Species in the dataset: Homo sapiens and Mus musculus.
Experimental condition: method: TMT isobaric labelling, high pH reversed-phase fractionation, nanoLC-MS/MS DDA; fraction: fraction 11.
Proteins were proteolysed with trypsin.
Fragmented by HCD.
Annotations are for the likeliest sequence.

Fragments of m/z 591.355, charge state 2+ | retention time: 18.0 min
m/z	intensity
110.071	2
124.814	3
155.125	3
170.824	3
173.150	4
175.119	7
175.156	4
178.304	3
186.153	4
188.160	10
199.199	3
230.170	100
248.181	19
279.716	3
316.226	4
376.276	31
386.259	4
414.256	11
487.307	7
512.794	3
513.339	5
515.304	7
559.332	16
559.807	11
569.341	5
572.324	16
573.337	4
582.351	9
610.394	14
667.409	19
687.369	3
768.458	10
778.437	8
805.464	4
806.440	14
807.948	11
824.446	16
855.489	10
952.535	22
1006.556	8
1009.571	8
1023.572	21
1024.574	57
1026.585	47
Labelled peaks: immonium H 110.07 | whole tag 230.17 | y1 376.28 | a2 386.26 | b2 414.26 | a3 487.31 | y2 513.34 | b3 515.30 | b4 572.32 | parent-H2O 2+ 582.35 | y3 610.39 | y4 667.41 | y5 768.46 | b6 806.44 | y6 855.49
Proposed peptide: (+229.16)-PSTGPHK(+229.16), confident
PTMs: a TMT 6/10/11-plex tag on the N-terminus and a TMT 6/10/11-plex tag on K7
Formula: C47[13C]8H90N12[15N]2O14
Monoisotopic mass: 1180.6970 Da
Bonds covered: 6 of 6
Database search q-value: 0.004
Observed mass: 1180.695 Da
Residues the ladder does not order: none